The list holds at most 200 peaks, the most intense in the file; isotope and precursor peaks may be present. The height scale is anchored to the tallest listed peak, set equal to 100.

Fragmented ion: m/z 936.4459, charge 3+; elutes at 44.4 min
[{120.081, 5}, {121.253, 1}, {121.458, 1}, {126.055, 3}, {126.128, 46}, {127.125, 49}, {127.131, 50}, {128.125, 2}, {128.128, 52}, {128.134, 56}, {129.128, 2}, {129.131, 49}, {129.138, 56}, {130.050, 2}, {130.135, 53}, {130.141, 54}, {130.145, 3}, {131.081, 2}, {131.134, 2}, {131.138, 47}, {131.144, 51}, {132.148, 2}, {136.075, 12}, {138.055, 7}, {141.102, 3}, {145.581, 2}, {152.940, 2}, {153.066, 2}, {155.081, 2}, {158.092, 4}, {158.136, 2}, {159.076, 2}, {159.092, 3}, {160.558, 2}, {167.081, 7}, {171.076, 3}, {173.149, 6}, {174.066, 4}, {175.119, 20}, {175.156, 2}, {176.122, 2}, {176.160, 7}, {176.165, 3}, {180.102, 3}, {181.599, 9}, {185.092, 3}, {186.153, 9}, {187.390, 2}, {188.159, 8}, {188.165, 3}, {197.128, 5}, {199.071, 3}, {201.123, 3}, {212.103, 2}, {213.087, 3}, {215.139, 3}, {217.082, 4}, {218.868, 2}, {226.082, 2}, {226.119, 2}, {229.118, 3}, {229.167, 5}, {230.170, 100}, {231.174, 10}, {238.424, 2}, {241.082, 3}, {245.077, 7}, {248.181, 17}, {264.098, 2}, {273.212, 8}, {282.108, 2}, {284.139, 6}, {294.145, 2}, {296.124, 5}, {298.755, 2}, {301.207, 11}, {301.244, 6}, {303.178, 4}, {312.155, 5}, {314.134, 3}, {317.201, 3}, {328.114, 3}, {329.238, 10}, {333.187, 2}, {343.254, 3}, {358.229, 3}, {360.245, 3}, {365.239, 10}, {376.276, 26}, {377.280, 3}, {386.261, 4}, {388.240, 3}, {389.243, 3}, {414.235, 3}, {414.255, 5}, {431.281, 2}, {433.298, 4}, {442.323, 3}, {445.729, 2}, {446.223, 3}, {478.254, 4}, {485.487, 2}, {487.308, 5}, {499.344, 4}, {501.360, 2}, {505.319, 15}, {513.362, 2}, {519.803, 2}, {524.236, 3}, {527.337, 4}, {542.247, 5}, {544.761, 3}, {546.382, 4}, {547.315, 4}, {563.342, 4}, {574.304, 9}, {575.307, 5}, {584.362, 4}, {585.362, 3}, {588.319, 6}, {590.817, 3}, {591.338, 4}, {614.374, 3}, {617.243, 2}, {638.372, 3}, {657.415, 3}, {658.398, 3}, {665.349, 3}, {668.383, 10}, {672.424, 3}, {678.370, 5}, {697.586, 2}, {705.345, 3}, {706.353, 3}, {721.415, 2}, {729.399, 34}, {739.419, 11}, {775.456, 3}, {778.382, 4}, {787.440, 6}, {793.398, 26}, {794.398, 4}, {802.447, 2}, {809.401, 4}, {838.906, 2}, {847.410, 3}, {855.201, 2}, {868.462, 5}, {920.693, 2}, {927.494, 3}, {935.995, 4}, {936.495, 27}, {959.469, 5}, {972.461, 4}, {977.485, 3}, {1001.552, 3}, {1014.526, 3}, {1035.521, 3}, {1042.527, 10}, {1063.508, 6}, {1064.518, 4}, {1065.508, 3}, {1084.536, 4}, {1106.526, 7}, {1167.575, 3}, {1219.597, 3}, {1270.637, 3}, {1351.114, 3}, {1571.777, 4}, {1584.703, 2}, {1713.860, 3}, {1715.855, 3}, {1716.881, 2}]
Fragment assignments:
* 126.128 = tag reporter
* 127.125 = tag reporter
* 127.131 = tag reporter
* 128.125 = tag reporter
* 128.128 = tag reporter
* 128.134 = tag reporter
* 129.128 = tag reporter
* 129.131 = tag reporter
* 129.138 = tag reporter
* 130.135 = tag reporter
* 130.141 = tag reporter
* 130.145 = tag reporter
* 131.134 = tag reporter
* 131.138 = tag reporter
* 131.144 = tag reporter
* 132.148 = tag reporter M+1
* 136.075 = immonium Y
* 230.170 = tag ion
* 231.174 = tag ion M+1
* 296.124 = int(PSE-18)
* 314.134 = int(PSE)
* 376.276 = y1
* 377.280 = y1 M+1
* 414.255 = b2-64
* 478.254 = b2
* 487.308 = y2-18
* 505.319 = y2
* 527.337 = b3-64
* 542.247 = int(PSELD)
* 563.342 = a3
* 591.338 = b3
* 614.374 = b4-64
* 668.383 = y3
* 678.370 = b4
* 721.415 = y4-18
* 729.399 = b5-64
* 739.419 = y4
* 793.398 = b5
* 794.398 = b5 M+1
* 868.462 = y5
* 959.469 = b7-18
* 977.485 = b7
* 1042.527 = b8-64
* 1084.536 = y7
* 1106.526 = b8
* 1167.575 = y8-64
* 1270.637 = b10-64
Best hit: [TMT6plex]-M[Oxidation]TLSDPSELDELM[Oxidation]SEEAYEK[TMT6plex], near certain, 99%
Modifications: a TMT 6/10/11-plex tag on the N-terminus, oxidation on M1, oxidation on M13 and a TMT 6/10/11-plex tag on K20
Order not fixed by the main ion series: M1-T2, P6-S7, L9-M13, S14-E15

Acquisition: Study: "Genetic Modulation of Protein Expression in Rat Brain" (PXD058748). Species: Rattus norvegicus. Experimental condition: material: whole brain. The digest was prepared with trypsin. MS2 spectra: HCD, acquired on Orbitrap Fusion.